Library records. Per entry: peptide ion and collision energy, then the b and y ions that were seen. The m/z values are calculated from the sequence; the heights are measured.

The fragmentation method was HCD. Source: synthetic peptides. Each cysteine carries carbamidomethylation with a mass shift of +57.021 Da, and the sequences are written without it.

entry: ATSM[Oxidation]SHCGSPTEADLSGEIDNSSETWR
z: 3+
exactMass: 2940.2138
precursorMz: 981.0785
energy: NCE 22
mz_values: [175.119, 361.198, 462.246, 591.289, 631.742, 667.261, 678.321, 690.805, 724.774, 747.347, 765.353, 781.317, 824.833, 853.343, 879.396, 917.865, 935.335, 974.407, 994.422, 1003.951, 1031.920, 1088.942, 1107.506, 1132.458, 1133.435, 1236.549, 1240.495, 1262.478, 1291.019, 1293.571, 1333.515, 1380.603, 1561.626, 1648.658]
intensity_values: [16, 11, 26, 16, 16, 21, 21, 5, 95, 5, 21, 79, 63, 16, 26, 100, 21, 63, 95, 21, 26, 16, 58, 21, 5, 21, 21, 11, 11, 79, 11, 53, 11, 5]
ion: ["y1", "y2", "y3", "y4", "b12^2", "b13^2", "y5", "y12^2", "b14^2", "y13^2", "y6", "b15^2", "b16^2", "b17^2", "y7", "b18^2", "b9", "b19^2", "y8", "y18^2", "b20^2", "b21^2", "y9", "b22^2", "b11", "y10", "b24^2", "b12", "b25^2", "y11", "b13", "y12", "b15", "b16"]

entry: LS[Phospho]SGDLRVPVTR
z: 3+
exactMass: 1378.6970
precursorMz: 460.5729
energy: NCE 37
mz_values: [175.119, 236.648, 276.167, 281.090, 286.182, 364.232, 375.235, 420.774, 472.288, 478.288, 506.799, 550.315, 571.356]
intensity_values: [20, 2, 3, 1, 4, 2, 3, 100, 28, 3, 8, 13, 16]
ion: ["y1", "y4^2", "y2", "b2", "y5^2", "y6^2", "y3", "y7^2", "y4", "y8^2", "y9^2", "y10^2", "y5"]

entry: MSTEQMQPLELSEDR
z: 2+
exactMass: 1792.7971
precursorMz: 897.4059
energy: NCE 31
mz_values: [175.119, 290.146, 419.188, 449.170, 506.221, 577.229, 619.305, 708.269, 748.347, 836.328, 861.431, 958.484, 1086.543, 1217.583, 1345.642, 1474.684]
intensity_values: [9, 6, 2, 2, 10, 7, 11, 5, 7, 2, 2, 100, 25, 23, 9, 2]
ion: ["y1", "y2", "y3", "b4", "y4", "b5", "y5", "b6", "y6", "b7", "y7", "y8", "y9", "y10", "y11", "y12"]

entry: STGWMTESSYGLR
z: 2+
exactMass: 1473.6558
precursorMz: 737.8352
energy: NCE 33
mz_values: [175.119, 189.087, 246.108, 288.203, 345.224, 432.188, 508.288, 522.245, 563.228, 595.320, 682.352, 811.394, 912.442, 1043.483, 1229.562, 1286.583]
intensity_values: [18, 10, 5, 2, 10, 13, 8, 1, 3, 14, 45, 36, 100, 90, 7, 19]
ion: ["y1", "b2", "b3", "y2", "y3", "b4", "y4", "y9^2", "b5", "y5", "y6", "y7", "y8", "y9", "y10", "y11"]